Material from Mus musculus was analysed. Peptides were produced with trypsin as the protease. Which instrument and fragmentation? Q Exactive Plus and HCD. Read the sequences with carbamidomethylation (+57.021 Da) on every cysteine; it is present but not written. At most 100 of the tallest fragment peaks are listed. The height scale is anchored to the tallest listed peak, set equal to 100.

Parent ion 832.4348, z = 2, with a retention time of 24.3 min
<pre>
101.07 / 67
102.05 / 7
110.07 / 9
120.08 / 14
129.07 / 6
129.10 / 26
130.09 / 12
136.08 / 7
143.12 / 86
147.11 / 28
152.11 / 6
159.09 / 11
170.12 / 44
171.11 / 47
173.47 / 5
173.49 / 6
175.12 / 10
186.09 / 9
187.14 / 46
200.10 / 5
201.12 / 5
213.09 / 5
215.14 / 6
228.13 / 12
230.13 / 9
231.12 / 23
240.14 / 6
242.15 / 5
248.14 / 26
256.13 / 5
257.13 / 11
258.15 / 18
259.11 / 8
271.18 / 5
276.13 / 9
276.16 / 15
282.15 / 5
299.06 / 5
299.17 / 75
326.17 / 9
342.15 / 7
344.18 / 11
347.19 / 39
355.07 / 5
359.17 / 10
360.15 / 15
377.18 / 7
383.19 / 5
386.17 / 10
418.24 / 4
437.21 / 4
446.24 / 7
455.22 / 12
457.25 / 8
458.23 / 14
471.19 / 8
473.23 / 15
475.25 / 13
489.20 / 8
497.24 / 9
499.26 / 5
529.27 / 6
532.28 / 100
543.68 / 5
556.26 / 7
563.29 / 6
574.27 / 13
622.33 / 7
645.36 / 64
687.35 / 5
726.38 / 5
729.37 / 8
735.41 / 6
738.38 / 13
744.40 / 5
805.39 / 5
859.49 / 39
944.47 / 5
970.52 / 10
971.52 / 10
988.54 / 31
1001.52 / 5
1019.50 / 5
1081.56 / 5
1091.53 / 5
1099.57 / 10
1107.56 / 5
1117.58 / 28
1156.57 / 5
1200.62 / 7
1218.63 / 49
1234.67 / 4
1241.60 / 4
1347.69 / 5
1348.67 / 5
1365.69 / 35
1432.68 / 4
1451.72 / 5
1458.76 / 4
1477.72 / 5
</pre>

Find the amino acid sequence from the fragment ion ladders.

The neutral mass is 1662.855 Da for the 2+ precursor at m/z 832.4348.

y fragments, read from the C-terminus, starting with one water and one proton (19.018):
y1 147.11: +128.09 = K
y2 276.16: +129.05 = E
y3 347.19: +71.03 = A
y4 475.25: +128.06 = Q
y5 532.28: +57.03 = G
y6 645.36: +113.08 = L/I
y? 859.49: +214.13 = tentatively L/I + T, order unknown
y? 988.54: +129.05 = E
y? 1117.58: +129.04 = E
y? 1218.63: +101.05 = T
y? 1365.69: +147.06 = F
Whole peptide (MH+) minus the last y ion: 298.17 = a gap that this step does not resolve

The b ladder begins at 1.007 (a proton) and is read from the N-terminus:
b2 171.11: +170.10 = tentatively A + V, or G + L/I, order unknown
b3 299.17: +128.06 = Q
b4 446.24: +147.07 = F
b? 805.39: +359.15 = a gap that this step does not resolve
b? 1019.50: +214.11 = tentatively D + V, order unknown

Partial sequence: <gap 170.10>QFTEE<gap 214.11>LGQAEK. Any L could be I.

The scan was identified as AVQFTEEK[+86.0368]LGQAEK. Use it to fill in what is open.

- AV: calculated 170.106, observed 170.10
- K[+86.0368]: calculated 214.132, observed 214.11
Its calculated mass is 1662.846 Da, and the precursor gives 1662.855.

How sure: probable
Assigned peaks: 101.07 is Q immonium; 102.05 is E immonium; 120.08 is F immonium; 129.10 is y1-H2O; 130.09 is y1-NH3; 143.12 is a2; 147.11 is y1; 171.11 is b2; 186.09 is GQ internal; 200.10 is QA internal; 228.13 is VQ internal; 257.13 is GQA internal; 258.15 is y2-H2O; 271.18 is a3; 276.16 is y2; 282.15 is b3-NH3; 299.17 is b3; 326.17 is EK[+86.0368]-H2O internal; 344.18 is EK[+86.0368] internal; 347.19 is y3; 377.18 is QFT internal; 386.17 is GQAE internal; 418.24 is a4; 446.24 is b4; 455.22 is EEK[+86.0368]-H2O internal; 458.23 is y4-NH3; 473.23 is EEK[+86.0368] internal; 475.25 is y4; 529.27 is b5-H2O; 532.28 is y5; 574.27 is TEEK[+86.0368] internal; 645.36 is y6; 738.38 is y12-H2O++; 805.39 is b7; 859.49 is y7; 970.52 is y8-H2O; 971.52 is y8-NH3; 988.54 is y8; 1019.50 is b8; 1099.57 is y9-H2O; 1117.58 is y9; 1200.62 is y10-H2O; 1218.63 is y10; 1347.69 is y11-H2O; 1348.67 is y11-NH3; 1365.69 is y11